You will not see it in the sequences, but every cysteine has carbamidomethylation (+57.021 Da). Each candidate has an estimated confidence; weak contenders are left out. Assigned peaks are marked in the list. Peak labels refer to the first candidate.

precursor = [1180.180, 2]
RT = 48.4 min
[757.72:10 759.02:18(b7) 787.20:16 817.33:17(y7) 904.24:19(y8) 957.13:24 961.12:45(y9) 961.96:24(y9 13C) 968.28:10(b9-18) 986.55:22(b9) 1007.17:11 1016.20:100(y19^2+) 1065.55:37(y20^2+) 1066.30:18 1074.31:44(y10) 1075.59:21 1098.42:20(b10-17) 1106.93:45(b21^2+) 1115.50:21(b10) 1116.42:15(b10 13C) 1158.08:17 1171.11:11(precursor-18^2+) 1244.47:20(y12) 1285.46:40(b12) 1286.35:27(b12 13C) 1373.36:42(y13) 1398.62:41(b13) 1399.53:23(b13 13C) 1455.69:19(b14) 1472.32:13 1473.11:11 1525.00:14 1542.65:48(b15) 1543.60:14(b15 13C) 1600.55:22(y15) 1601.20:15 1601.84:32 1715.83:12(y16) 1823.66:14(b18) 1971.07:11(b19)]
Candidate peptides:
- TKVPAFDKVEAVIGSPALFLEK: high
Modified residues: none
Bonds covered: 13 of 21
Source protein: Triosephosphate isomerase (tpiA, A0A2T5IN60)
Taxon: Trichococcus patagoniensis
Observed mass: 2358.345 Da

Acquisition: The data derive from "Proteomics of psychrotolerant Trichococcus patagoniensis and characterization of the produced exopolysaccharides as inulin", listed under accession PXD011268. Sampled organism(s): Trichococcus patagoniensis. Sample details: strain: DSM 18806T; material: cells; treatment: growth at 0 °C; extract: French press lysate, in-gel tryptic digest; fraction: gel slice d. Peptides were generated by digestion with trypsin. These are CID spectra acquired on LTQ Orbitrap. Fragment tolerance: 0.5 m/z.